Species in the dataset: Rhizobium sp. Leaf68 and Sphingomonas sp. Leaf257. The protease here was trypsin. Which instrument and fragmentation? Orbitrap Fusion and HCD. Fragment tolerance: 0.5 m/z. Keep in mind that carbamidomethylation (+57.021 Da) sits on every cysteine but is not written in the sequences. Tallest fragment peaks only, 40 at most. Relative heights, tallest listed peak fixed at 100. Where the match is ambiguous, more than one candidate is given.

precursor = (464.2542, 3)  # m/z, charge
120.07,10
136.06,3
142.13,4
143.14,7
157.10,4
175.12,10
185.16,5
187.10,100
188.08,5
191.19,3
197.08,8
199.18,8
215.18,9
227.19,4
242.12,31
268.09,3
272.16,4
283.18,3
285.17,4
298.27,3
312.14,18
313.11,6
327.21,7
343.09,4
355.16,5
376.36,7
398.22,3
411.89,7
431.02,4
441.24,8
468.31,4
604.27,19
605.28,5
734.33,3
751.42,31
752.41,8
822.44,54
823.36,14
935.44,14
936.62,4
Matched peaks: 175.12 [y1] | 312.14 [y2] | 441.24 [y3] | 604.27 [y4] | 751.42 [y5] | 376.36 [y5++] | 822.44 [y6] | 411.89 [y6++] | 935.44 [y7] | 468.31 [y7++] | 215.18 [b2] | 272.16 [b3] | 343.09 [b4] | 285.17 [b6++] | 734.33 [y5-NH3] | 197.08 [b2-H2O] | 187.10 [a2] | 120.07 [imm(F)] | 136.06 [imm(Y)] | 605.28 [y4 M+1] | 752.41 [y5 M+1] | 823.36 [y6 M+1] | 936.62 [y7 M+1]
Suggested sequence: TLGALIAFYEHR
Assignment confidence: near certain, 99%
Mods: none; Monoisotopic mass: 1389.7405 Da; Mass error: +0.2 ppm; Matched intensity: 77%; Bonds covered: 10 of 11; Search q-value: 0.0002; Precursor neutral mass: 1389.741 Da; Stretches of unproven order: T1-L2